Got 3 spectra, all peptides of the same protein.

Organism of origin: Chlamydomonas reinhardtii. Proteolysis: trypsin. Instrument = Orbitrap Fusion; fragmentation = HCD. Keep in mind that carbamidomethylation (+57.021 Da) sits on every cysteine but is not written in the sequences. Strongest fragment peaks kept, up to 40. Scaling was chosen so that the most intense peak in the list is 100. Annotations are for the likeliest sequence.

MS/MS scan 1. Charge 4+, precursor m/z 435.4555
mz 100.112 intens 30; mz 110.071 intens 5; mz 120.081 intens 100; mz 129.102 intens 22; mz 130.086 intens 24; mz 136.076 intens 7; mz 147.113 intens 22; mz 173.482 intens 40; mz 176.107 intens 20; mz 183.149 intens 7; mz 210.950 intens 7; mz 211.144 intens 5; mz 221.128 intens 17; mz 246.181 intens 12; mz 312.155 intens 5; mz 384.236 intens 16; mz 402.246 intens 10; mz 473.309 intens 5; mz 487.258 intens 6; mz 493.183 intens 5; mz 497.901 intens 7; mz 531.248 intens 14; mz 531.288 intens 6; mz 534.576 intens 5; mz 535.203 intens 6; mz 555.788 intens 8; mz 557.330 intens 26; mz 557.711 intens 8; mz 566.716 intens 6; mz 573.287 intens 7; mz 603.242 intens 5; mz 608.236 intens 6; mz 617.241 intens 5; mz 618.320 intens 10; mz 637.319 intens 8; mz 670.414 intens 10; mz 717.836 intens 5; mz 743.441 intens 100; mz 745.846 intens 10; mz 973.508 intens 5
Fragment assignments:
- y1 +K, 147.11
- y2 +V, 246.18
- y9, 973.51
- y9^2+, 487.26
- y10^2+ +H, 555.79
- y11^2+ +Y, 637.32
- y13^2+ +GC, 745.85
- y14^3+ +T, 531.25
- b11^2+, 617.24
- y1-18, 129.10
- y1-17, 130.09
- b11-18^2+, 608.24
- a2, 221.13
- H immonium, 110.07
- F immonium, 120.08
- Y immonium, 136.08
Candidate: FTGCYHGHADSFLVK - confident

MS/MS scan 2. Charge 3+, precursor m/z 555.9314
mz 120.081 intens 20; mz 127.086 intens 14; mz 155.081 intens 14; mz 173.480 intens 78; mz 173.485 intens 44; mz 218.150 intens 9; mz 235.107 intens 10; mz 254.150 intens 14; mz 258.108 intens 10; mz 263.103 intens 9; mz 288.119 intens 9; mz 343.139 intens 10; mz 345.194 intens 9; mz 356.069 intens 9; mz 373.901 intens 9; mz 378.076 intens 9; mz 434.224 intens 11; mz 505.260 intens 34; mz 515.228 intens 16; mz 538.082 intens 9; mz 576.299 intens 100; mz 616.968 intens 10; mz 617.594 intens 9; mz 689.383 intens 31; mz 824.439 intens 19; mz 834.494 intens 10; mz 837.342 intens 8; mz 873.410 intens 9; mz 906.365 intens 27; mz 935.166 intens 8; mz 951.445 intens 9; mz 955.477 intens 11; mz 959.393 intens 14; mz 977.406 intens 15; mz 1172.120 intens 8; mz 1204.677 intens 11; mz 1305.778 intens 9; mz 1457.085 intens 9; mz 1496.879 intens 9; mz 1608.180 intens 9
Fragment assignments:
- y2 +AK, 218.15
- y4 +DT, 434.22
- y5 +A, 505.26
- y6 +A, 576.30
- y7 +L, 689.38
- y7^2+, 345.19
- b2 +GP, 155.08
- b3 +V, 254.15
- b5 +TC, 515.23
- b8 +FED, 906.37
- b9 +A, 977.41
- b9-18, 959.39
- a2, 127.09
- int AAD, 258.11
- int ADT, 288.12
- F immonium, 120.08
Candidate: GPVTCFEDALAADTAK - confident

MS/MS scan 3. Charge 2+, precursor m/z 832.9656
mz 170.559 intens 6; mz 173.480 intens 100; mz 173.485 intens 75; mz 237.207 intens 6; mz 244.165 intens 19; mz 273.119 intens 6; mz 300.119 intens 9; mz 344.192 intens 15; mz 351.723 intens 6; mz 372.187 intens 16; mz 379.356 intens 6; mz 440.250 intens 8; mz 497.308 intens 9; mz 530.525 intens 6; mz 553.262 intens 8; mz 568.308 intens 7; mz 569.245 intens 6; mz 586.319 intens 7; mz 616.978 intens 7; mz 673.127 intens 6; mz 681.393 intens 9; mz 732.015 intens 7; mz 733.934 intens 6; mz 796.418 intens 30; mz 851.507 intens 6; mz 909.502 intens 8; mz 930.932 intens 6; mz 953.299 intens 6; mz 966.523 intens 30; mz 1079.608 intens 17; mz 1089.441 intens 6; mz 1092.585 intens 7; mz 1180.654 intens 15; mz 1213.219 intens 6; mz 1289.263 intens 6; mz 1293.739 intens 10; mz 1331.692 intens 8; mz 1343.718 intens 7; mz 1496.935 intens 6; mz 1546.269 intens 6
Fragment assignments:
- y2 +PK, 244.17
- y5 +PGV, 497.31
- y8 +PDS, 796.42
- y9 +L, 909.50
- y10 +G, 966.52
- y11 +L, 1079.61
- y12 +T, 1180.65
- y13 +I, 1293.74
- b4, 273.12
- b5 +V, 372.19
- b7 +IT, 586.32
- b7-18, 568.31
- b8-18, 681.39
- a5, 344.19
- int PDS, 300.12
- int PDSPGV, 553.26
Candidate: AGSGVITLGLPDSPGVPK - confident

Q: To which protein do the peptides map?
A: Glutamate-1-semialdehyde 2,1-aminomutase, chloroplastic (GSA, Q39566).

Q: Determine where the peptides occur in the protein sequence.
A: FTGCYHGHADSFLVK (176-190), AGSGVITLGLPDSPGVPK (191-208), GPVTCFEDALAADTAK (400-415).

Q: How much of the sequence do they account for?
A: 11% coverage, from 49 of 463 residues.